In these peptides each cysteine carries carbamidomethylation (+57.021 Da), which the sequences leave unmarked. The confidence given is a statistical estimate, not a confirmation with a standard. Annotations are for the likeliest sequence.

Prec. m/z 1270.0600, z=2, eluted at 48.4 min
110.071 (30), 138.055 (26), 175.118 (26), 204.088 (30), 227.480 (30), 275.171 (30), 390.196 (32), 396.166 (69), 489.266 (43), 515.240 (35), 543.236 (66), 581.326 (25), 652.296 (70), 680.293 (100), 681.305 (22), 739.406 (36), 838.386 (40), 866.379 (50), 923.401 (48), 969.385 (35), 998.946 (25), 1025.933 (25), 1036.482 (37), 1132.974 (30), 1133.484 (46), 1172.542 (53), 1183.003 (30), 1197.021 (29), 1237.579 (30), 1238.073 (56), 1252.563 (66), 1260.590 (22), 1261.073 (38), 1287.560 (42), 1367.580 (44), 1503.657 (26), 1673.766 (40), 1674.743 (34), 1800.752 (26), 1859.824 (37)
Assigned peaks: 275.171 y3, 390.196 y4, 489.266 y5, 739.406 y7, 1172.542 y11, 1287.560 y12, 1503.657 y14, 1673.766 y16, 1859.824 y17, 998.946 y18(2+), 396.166 b3, 543.236 b4, 680.293 b5, 866.379 b6, 923.401 b7, 1036.482 b8, 1252.563 b10, 1367.580 b11, 969.385 b16(2+), 1025.933 b17(2+), 1132.974 b19(2+), 1197.021 b21(2+), 515.240 a4, 652.296 a5, 1261.073 p-18(2+), 110.071 immonium H, 1133.484 b19(2+) iso1
First choice: (pyro)-QFHFHWGITDDCGSEHLVDGAK
Confidence: secure, 99%
PTMs: cyclisation to pyroglutamate on the N-terminus | Chemical formula: C113H155N31O35S | Calculated mass: 2538.1023 Da | Mass error: +1.3 ppm | Explained intensity: 75% | Cleavages seen: 14 of 21 | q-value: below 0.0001 | Measured neutral mass: 2538.105 Da | Residues the ladder does not order: Q1-H3, T9-D10, C12-E15, G20-A21

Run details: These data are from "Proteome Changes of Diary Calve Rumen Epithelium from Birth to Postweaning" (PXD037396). Sample origin: Bos taurus. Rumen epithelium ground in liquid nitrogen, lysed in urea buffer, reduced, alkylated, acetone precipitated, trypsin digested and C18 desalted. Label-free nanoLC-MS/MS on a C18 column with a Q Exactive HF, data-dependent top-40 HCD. Protease: trypsin. Spectra were acquired by HCD fragmentation; the instrument was Q Exactive HF.